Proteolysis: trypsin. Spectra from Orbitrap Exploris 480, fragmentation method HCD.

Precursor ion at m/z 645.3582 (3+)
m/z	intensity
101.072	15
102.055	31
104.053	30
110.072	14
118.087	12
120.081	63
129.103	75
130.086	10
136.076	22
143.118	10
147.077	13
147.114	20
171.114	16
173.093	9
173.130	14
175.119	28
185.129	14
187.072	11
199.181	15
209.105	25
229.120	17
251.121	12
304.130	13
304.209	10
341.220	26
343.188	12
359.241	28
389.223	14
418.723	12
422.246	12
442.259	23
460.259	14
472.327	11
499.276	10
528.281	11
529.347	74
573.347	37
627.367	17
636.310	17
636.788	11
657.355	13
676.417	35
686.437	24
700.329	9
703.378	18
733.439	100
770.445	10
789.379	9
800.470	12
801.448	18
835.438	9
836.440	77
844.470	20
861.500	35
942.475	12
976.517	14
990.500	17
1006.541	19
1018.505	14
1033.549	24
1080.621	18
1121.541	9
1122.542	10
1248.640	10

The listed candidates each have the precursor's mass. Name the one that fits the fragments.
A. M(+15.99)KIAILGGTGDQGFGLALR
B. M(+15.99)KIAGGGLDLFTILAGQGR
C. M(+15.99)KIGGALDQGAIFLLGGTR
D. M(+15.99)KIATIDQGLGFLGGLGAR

Answer: A, M(+15.99)KIAILGGTGDQGFGLALR. Looking at matched b and y ions, we get 15 for A, 3 for B, 3 for C and 3 for D.

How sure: 99%
Assigned peaks: 733.439 -> y7; 529.347 -> y5; 120.081 -> immonium F; 573.347 -> b5; 676.417 -> y6; 861.500 -> y8; 104.053 -> immonium M; 175.119 -> y1; 359.241 -> y3; 341.220 -> internal ILGG; 686.437 -> b6; 1033.549 -> y10; 442.259 -> b9-H2O^2+; 844.470 -> y8-NH3; 171.114 -> internal LG; 101.072 -> immonium Q; 460.259 -> b4; 976.517 -> y9; 389.223 -> b3; 185.129 -> internal IA; 800.470 -> b8; 472.327 -> y4; 528.281 -> b11-H2O^2+; 143.118 -> internal LG-CO; 1248.640 -> y13